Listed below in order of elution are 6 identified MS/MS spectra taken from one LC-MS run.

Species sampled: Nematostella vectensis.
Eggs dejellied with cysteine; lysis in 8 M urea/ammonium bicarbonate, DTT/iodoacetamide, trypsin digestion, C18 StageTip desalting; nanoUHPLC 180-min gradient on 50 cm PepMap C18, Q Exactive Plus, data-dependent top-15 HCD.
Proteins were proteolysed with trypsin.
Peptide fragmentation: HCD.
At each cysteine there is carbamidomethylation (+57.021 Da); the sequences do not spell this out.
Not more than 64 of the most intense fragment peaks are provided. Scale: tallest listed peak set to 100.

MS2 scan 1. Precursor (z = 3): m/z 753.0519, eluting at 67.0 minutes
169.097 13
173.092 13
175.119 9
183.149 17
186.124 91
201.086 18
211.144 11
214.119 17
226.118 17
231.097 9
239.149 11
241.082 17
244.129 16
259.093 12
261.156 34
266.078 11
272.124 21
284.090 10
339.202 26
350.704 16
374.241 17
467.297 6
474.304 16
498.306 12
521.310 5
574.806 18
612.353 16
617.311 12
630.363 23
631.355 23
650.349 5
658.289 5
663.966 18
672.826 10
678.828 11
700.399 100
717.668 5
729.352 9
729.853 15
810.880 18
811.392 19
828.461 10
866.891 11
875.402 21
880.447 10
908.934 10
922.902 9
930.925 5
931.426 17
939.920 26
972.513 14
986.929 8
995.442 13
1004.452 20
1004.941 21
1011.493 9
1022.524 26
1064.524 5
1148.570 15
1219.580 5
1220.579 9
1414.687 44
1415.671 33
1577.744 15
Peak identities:
y1+ +R	175.119
y4+ +SVI	474.304
y6+ +PE	700.399
y6++	350.704
y7+ +Q	828.461
y9+ +GS	972.513
y13+	1414.687
y14+ +Y	1577.744
y18++	1022.524
b2+ +NV	214.119
y16-NH3++	908.934
a2+	186.124
internal PLQ	339.202
internal PLQK	467.297
internal PLQKY	630.363
ID: NVPLQKYPSEEGSQPESVIR
Posterior probability: 90%

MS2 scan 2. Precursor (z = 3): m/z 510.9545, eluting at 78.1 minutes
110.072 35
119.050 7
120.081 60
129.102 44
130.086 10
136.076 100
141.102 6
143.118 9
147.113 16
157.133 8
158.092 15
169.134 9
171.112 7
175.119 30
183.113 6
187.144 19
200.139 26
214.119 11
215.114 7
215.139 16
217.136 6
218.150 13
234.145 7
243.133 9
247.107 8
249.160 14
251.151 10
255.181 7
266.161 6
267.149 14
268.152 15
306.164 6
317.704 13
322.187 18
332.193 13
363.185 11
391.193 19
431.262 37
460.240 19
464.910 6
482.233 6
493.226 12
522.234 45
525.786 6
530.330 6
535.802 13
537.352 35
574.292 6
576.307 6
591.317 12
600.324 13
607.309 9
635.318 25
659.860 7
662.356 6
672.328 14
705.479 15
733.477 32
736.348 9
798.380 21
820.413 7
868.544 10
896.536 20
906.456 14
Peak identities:
y1+ +R	175.119
y3+ +TD	391.193
y4+ +M	522.234
y5+ +I	635.318
y6+ +Y	798.380
b2+ +VA	171.112
b5+ +RPL	537.352
b6++ +P	317.704
b7+ +V	733.477
b8+ +Y	896.536
y1-NH3+	158.092
a2+	143.118
a7+	705.479
a8+	868.544
imm(Y)	136.076
ID: VARPLPVYIMTDR
Posterior probability: 99%

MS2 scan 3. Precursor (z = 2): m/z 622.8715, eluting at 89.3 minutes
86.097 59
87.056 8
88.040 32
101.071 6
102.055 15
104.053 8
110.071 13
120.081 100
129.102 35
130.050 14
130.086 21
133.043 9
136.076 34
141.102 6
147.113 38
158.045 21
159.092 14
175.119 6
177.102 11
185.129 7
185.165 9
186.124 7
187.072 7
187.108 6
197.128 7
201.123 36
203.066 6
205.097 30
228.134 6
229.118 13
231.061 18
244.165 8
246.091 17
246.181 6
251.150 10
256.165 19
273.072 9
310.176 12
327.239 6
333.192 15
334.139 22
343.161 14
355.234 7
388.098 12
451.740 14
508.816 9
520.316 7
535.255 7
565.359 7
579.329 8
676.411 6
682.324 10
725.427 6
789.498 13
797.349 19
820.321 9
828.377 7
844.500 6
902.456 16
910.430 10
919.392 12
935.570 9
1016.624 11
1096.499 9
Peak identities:
y1+ +K	147.113
y2+ +Y	310.176
y4+ +PI	520.316
y5+ +R	676.411
y6+ +L	789.498
y8+ +NL	1016.624
y8++	508.816
y9++ +L	565.359
b2+ +DL	229.118
b3+ +N	343.161
b6+ +LLR	725.427
b8+ +PI	935.570
y1-H2O+	129.102
y1-NH3+	130.086
a1+	88.040
a2+	201.123
imm(L/I)	86.097
imm(N)	87.056
imm(Y)	136.076
ID: DLNLLRPIYK
Posterior probability: 99%

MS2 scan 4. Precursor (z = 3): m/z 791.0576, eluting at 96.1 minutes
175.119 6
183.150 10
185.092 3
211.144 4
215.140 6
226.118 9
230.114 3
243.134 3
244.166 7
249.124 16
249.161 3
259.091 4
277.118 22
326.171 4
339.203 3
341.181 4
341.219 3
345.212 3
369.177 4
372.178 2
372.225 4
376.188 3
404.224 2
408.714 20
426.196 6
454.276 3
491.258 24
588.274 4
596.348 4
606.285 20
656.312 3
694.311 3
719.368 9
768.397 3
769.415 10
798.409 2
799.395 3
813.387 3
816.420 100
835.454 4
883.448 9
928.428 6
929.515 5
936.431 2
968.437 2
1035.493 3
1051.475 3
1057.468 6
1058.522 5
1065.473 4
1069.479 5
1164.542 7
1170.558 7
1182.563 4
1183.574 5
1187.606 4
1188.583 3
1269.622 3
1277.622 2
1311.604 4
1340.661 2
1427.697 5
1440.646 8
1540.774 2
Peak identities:
y4+	454.276
y6+ +AA	596.348
y8+ +GD	768.397
y9+ +C	928.428
y10+ +E	1057.468
y11+ +L	1170.558
y12+ +V	1269.622
y13+ +A	1340.661
y14+ +S	1427.697
y15+ +I	1540.774
y17++ +PQ	883.448
b2+ +QT	230.114
b6+	606.285
y8-NH3++	376.188
b4-NH3+	369.177
b5-NH3+	426.196
b6-H2O+	588.274
b8-H2O+	813.387
internal PQI	339.203
ID: QTGVGYPQISAVLECGDAAHGLK
Posterior probability: 90%

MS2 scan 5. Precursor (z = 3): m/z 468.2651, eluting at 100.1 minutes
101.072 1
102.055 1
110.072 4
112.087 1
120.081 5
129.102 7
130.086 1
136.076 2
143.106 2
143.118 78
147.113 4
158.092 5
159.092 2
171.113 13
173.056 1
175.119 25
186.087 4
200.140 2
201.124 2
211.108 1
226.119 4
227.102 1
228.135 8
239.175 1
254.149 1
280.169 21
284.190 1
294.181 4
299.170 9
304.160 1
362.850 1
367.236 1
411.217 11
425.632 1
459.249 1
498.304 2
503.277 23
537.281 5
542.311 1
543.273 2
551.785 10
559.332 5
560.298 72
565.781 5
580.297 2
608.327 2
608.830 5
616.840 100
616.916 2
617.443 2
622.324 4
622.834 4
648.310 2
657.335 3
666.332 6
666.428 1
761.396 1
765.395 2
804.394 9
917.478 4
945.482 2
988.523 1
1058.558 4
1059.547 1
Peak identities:
y1+ +R	175.119
y2+ +E	304.160
y4+ +RV	559.332
y4++	280.169
y6++ +FD	411.217
y8++ +AL	503.277
y9++ +N	560.298
y10++ +I	616.840
b2+ +GI	171.113
y1-NH3+	158.092
y5-NH3+	657.335
y6-NH3+	804.394
y7-NH3+	917.478
y7-NH3++	459.249
y8-NH3+	988.523
y9-NH3++	551.785
y10-NH3++	608.327
a2+	143.118
internal NA	186.087
internal IN-CO	200.140
internal IN	228.135
internal INA	299.170
imm(E)	102.055
imm(R-NH3)	112.087
imm(F)	120.081
ID: GIINALFDRVER
Posterior probability: 99%

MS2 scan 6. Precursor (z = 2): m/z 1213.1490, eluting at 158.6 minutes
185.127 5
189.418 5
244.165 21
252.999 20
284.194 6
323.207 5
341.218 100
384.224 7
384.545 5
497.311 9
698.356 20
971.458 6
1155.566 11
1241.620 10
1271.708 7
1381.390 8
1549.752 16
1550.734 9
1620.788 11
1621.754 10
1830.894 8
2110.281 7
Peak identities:
y2+ +PK	244.165
y3+ +P	341.218
b2+ +AL	185.127
b4+ +AQ	384.224
b5+ +L	497.311
b11+	1155.566
y3-H2O+	323.207
ID: ALAQLVEDEDALQFLSDIIPPK
Posterior probability: 90%